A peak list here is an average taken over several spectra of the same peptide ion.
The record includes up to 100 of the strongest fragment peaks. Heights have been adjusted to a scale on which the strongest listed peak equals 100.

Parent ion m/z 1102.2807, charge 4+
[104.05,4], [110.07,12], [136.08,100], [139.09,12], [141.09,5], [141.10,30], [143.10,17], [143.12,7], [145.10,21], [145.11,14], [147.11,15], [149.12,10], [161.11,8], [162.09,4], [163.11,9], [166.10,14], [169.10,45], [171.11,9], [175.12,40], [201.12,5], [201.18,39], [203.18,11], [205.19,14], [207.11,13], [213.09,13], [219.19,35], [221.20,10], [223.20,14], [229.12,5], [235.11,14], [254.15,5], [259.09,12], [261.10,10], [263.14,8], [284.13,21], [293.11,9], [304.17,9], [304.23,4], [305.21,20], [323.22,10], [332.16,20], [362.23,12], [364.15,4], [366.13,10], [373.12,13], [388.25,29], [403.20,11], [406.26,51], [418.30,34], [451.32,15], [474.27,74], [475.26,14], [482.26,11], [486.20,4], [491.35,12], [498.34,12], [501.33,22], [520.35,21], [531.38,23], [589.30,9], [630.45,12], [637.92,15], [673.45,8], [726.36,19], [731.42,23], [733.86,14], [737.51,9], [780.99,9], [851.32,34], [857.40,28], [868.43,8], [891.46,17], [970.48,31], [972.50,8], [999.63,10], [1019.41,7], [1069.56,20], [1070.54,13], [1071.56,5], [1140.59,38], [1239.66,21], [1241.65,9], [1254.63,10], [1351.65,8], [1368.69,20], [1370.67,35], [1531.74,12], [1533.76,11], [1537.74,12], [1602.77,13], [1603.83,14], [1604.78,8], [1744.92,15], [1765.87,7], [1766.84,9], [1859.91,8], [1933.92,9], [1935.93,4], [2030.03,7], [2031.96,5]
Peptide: (+304.21)-EDGHSHIQSLTIPN(+0.98)C(+57.02)ISYDPAYAYEVAVIMHDGLER
Confidence: high, 90%
PTMs: an iTRAQ 8-plex tag on the N-terminus, deamidation on N14 and carbamidomethylation on C15
Matched intensity: 38%
Protein's organism: Escherichia coli
Labelled peaks: imm Y 136.08 | y4 474.27 | a1 406.26 | y1 175.12 | y10 1140.59 | y8 970.48 | y7 857.40 | DPA internal 284.13 | y11 1239.66 | y9 1069.56 | PAY internal 332.16 | whole tag 305.21 | y12 1368.69 | y6 726.36 | PN(+0.98)C(+57.02) internal 373.12 | y13 1531.74 | imm H 110.07 | PAYA internal 403.20 | SYD internal 366.13 | y5 589.30 | y2 304.17 | b29-NH3++ 1766.84 | y15 1765.87 | y18-NH3 2031.96 | IPN(+0.98)C(+57.02) internal 486.20 | AYE internal 364.15 | imm M 104.05

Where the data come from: organism=Escherichia coli. These are HCD spectra.